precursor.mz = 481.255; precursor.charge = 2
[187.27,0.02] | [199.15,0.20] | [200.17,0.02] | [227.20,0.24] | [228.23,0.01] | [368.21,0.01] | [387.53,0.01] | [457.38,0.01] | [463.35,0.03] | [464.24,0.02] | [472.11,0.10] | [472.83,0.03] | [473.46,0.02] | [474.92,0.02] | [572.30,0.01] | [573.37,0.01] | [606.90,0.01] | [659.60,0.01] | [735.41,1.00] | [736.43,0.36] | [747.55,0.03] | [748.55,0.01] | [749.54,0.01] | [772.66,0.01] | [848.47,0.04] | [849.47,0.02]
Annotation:
ion	m/z
y5	735.41
y5 iso1	736.43
b2	227.20
a2	199.15
precursor-H2O^2	472.11
y6	848.47
y6 iso1	849.47
Peptide candidates:
1. IIYDYFK | highly likely, 95%
Calculated mass: 960.4957 Da | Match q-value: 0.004 | Neutral mass: 960.495 Da

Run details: The study covers Bathymodiolus thermophilus and Bathymodiolus azoricus. Experimental condition: material: gill tissue. The enzyme used for digestion was trypsin. The fragment scans are low resolution (about ±0.5 m/z).